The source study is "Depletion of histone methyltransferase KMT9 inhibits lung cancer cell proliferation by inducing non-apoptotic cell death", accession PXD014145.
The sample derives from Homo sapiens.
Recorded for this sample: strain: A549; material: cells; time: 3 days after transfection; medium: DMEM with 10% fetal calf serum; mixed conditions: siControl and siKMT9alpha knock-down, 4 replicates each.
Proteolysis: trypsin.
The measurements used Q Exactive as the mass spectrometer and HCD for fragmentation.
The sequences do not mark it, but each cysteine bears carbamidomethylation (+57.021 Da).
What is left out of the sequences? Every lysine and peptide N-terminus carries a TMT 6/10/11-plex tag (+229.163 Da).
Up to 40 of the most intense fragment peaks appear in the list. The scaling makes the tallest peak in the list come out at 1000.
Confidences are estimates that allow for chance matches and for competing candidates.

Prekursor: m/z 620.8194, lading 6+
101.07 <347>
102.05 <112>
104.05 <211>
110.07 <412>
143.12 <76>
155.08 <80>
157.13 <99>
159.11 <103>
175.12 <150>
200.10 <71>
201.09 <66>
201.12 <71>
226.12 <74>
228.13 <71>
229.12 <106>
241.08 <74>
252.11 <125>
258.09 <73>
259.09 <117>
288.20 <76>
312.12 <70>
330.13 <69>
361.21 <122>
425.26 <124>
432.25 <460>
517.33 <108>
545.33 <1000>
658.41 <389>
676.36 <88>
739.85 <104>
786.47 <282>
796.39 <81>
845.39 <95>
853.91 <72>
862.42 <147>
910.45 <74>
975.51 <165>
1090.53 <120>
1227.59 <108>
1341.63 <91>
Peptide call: MALIQMGSVEEAVQALIDLHNHDLGENHHLR (99%)
PTMs: only the fixed ones
Calculated monoisotopic mass: 3718.8875 Da
Bonds covered: 18 of 30
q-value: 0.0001
Organism: Homo sapiens
Order taken from the database: M6-L16, G25-E26, N27-H28
Annotation: y1 at 175.12, y2 at 288.20, y3 at 425.26, y5 at 676.36, y7 at 862.42, y8 at 975.51, y9 at 1090.53, y10 at 1227.59, y11 at 1341.63, y12 2+ at 739.85, y13 2+ at 796.39, y14 2+ at 853.91, y15 2+ at 910.45, b1 at 361.21, b2 at 432.25, b3 at 545.33, b4 at 658.41, b5 at 786.47, y7-NH3 at 845.39, a3 at 517.33, internal QA at 200.10, internal EA at 201.09, internal VE-CO at 201.12, internal VQ at 228.13, internal VE at 229.12, internal EE-H2O at 241.08, internal HN at 252.11, internal EE at 259.09, internal EEA-H2O at 312.12, internal EEA at 330.13, immonium Q at 101.07, immonium E at 102.05, immonium M at 104.05, immonium H at 110.07